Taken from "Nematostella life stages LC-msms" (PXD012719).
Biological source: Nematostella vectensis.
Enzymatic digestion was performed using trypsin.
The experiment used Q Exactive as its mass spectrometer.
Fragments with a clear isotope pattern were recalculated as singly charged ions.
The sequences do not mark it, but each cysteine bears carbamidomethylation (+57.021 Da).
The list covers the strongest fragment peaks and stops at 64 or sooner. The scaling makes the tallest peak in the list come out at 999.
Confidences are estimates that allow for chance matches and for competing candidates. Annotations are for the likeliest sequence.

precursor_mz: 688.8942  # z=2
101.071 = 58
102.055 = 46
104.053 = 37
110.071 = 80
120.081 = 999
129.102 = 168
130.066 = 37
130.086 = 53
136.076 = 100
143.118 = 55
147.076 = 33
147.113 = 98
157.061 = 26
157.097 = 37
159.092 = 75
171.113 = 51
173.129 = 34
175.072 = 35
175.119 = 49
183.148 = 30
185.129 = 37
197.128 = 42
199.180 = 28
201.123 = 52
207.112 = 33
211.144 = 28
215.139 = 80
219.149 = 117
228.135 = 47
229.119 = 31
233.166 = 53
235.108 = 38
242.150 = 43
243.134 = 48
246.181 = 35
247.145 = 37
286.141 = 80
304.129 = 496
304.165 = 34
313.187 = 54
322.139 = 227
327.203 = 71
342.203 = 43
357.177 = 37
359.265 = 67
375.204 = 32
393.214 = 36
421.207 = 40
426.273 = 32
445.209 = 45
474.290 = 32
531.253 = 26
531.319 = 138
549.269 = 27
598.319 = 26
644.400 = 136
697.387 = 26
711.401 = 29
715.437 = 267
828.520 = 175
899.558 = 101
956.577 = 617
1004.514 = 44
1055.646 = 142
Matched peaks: {"y1 +K": 147.11, "y2 +V": 246.18, "y3 +L": 359.27, "y4 +D": 474.29, "y5 +G": 531.32, "y6 +I": 644.40, "y7 +A": 715.44, "y8 +I": 828.52, "y9 +A": 899.56, "y10 +G": 956.58, "y11 +V": 1055.65, "b2 +SS": 175.07, "b3 +F": 322.14, "b4 +V": 421.21, "b6 +GA": 549.27, "y1-H2O": 129.10, "y1-NH3": 130.09, "b2-H2O": 157.06, "b3-H2O": 304.13, "b6-H2O": 531.25, "a2": 147.08, "a4": 393.21, "IG-CO internal": 143.12, "VG internal": 157.10, "IG internal": 171.11, "AI internal": 185.13, "DL-CO internal": 201.12, "SF-CO internal": 207.11, "FV-CO internal": 219.15, "VGA internal": 228.14, "DL internal": 229.12, "SF internal": 235.11, "GAI internal": 242.15, "FV internal": 247.15, "IGD internal": 286.14, "FVG internal": 304.17, "GAIA internal": 313.19, "AIGD internal": 357.18, "FVGA internal": 375.20, "F immonium": 120.08}
Candidate: SSFVGAIAIGDLVK
How sure: 99%
Competing matches: none
Modifications: none | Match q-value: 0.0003 | Precursor neutral mass: 1375.774 Da